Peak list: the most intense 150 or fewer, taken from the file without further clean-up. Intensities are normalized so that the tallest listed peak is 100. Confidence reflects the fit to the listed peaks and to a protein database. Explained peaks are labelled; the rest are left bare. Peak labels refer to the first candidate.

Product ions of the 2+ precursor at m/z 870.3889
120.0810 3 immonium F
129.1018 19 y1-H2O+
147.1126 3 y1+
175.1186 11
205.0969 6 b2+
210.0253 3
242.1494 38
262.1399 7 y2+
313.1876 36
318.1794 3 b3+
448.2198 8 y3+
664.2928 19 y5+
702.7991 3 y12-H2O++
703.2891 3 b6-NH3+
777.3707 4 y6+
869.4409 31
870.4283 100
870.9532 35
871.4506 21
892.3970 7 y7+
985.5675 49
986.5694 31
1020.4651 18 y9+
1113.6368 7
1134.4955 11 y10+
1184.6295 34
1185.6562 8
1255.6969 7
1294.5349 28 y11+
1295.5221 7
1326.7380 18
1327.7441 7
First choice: FGLQC(+57.02)NGADLSEWDK, probability 99%
Modified residues: carbamidomethylation on C5; Chemical formula: C75H110N20O26S; Theoretical neutral mass: 1738.7621 Da; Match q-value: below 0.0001; Taxon: Pseudomonas putida; Precursor neutral mass: 1738.763 Da; Residues whose order the peaks leave open: F1-G2, G7-A8, S11-E12

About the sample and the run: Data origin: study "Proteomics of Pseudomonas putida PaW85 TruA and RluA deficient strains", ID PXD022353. Derived from Pseudomonas putida KT2440. Recorded for this sample: strain: PaW85 (KT2440 isogenic); material: whole cells; genotype: wild type; medium: M9 glucose + casamino acids; time: mid-log phase. The sample was digested using trypsin. MS used: LTQ Orbitrap XL.